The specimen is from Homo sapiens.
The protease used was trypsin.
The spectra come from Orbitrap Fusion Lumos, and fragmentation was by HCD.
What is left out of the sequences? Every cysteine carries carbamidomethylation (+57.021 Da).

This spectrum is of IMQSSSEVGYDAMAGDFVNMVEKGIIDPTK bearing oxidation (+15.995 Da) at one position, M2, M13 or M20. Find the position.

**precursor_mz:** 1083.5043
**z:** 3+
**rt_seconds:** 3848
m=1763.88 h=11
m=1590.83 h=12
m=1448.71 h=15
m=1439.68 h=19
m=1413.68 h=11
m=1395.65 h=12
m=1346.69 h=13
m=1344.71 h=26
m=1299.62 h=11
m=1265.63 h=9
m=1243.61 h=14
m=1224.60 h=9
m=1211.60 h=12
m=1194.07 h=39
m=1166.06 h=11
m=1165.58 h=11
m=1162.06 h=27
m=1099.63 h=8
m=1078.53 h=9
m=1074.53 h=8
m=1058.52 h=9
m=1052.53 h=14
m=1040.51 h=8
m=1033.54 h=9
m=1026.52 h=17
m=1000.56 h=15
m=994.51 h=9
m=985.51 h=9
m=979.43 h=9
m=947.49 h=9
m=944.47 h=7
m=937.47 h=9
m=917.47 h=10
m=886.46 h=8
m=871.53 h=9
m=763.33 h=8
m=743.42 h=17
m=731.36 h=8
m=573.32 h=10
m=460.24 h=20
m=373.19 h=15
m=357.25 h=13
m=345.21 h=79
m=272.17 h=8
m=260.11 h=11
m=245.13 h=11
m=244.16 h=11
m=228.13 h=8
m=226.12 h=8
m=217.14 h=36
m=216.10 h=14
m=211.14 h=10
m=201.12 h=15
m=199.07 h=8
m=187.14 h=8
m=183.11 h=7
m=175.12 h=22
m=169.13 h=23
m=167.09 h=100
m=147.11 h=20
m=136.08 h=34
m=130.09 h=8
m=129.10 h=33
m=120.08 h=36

The location is M13: IMQSSSEVGYDAM(+15.99)AGDFVNMVEKGIIDPTK. The modification must be on M13, not on M20, to fit y17 2+ at 917.47, y12 at 1344.71 and y14 at 1590.83. When tested against b3 at 373.19, y19 2+ at 1026.52 and y22 2+ at 1194.07, the placement at M13 holds and the placement at M2 does not.

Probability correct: 0.98
Fragment ions: y1 at 147.11, y3 at 345.21, y4 at 460.24, y5 at 573.32, y7 at 743.42, y8 at 871.53, y9 at 1000.56, y10 at 1099.63, y12 at 1344.71, y14 at 1590.83, y17 2+ at 917.47, y19 2+ at 1026.52, y21 2+ at 1165.58, y22 2+ at 1194.07, y23 2+ at 1243.61, b2 at 245.13, b3 at 373.19, b7 at 763.33, y1-H2O at 129.10, y1-NH3 at 130.09, y19-CH4SO 2+ at 994.51, y23-CH4SO 2+ at 1211.60, y24-NH3 2+ at 1299.62, a2 at 217.14, internal QS at 216.10, internal MQ at 260.11, immonium F at 120.08, immonium Y at 136.08